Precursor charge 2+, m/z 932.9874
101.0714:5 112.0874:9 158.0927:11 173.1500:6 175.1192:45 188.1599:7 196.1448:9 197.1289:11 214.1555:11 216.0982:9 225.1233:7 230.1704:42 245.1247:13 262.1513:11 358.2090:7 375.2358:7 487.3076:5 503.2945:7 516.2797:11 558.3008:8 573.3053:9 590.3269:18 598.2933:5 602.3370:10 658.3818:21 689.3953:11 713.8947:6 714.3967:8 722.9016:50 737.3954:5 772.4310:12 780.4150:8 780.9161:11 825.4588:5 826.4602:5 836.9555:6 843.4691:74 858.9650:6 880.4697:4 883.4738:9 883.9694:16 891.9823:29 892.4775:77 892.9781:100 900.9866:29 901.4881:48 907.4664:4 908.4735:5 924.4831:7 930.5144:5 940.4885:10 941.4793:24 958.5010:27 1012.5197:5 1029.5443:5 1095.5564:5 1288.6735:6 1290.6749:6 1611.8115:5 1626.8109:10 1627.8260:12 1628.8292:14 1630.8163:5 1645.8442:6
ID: QLDEK(+229.16)DAM(+15.99)VSQLSR [0.99]
Elemental formula: C74[13C]4H134N21[15N]O28S | Monoisotopic mass: 1863.9563 Da | Precursor mass error: +2.1 ppm | Bond coverage: 8 of 13 | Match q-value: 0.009 | Source protein: Myosin-4 (Myh4, Q5SX39) | Protein positions: 1294-1307 | Precursor neutral mass: 1863.960 Da | Order taken from the database: Q1-D6
Fragment assignments:
101.07,a1
112.09,immonium R-NH3
158.09,y1-NH3
175.12,y1
214.16,a2
225.12,b2-NH3
230.17,intact tag
245.12,y2-NH3
262.15,y2
358.21,y3-NH3
375.24,y3
503.29,y4
573.31,y5-NH3
590.33,y5
602.34,internal-DEK(+229.16)
689.40,y6
772.43,y7-CH4SO
843.47,y8-CH4SO
900.99,precursor-CH4SO^2
901.49,precursor-CH4SO^2 M+1
907.47,y8
908.47,y8 M+1
930.51,a6
940.49,b6-H2O
941.48,b6-NH3
958.50,b6
1012.52,b7-NH3
1029.54,b7

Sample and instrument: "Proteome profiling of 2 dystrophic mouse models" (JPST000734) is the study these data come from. The sample under study is from Mus musculus. Experimental condition: strain: C57BL/6 background; material: tibialis anterior muscle; health: mixed: healthy and Duchenne muscular dystrophy models; time: 16 weeks of age; multiplexed genotypes: wild type, mdx, mdx52 (3 mice each); fraction: IEF fraction 49. The peptides result from digestion with trypsin. Run on Q Exactive, fragmented with HCD.